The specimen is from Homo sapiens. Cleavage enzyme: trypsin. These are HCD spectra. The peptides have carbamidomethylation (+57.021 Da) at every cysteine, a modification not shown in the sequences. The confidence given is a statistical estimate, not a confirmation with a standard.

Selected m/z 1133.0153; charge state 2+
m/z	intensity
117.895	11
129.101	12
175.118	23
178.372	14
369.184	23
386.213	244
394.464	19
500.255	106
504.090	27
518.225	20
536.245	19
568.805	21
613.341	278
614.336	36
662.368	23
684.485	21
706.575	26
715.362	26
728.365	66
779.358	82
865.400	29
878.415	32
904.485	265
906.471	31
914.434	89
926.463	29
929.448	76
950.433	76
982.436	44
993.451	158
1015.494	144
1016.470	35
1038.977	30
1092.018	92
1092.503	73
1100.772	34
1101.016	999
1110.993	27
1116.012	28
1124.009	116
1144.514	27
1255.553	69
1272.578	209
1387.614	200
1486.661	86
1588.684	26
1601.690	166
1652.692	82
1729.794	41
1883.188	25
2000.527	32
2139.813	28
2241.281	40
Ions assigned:
  175.118 y_1
  369.184 y_3-NH3
  386.213 y_3
  500.255 y_4
  518.225 b_5-H2O
  613.341 y_5
  715.362 b_7-CH4SO
  728.365 y_6
  779.358 b_7
  865.400 y_15++
  878.415 b_8
  914.434 y_8
  929.448 b_9-CH4SO
  950.433 y_17-CH4SO++
  982.436 y_17++
  993.451 b_9
  1038.977 y_18++
  1101.016 precursor-CH4SO++
  1124.009 precursor-H2O++
  1144.514 y_10
  1255.553 y_11-NH3
  1272.578 y_11
  1387.614 y_12
  1486.661 y_13
  1588.684 b_15-CH4SO
  1601.690 y_14
  1652.692 b_15
  1729.794 y_15
Rank 1: TSLSM(+15.99)KDVDQETGEDLNPNR (confidence 0.99)
Chemical formula: C90H149N27O39S; Monoisotopic mass: 2264.0227 Da; Species: Homo sapiens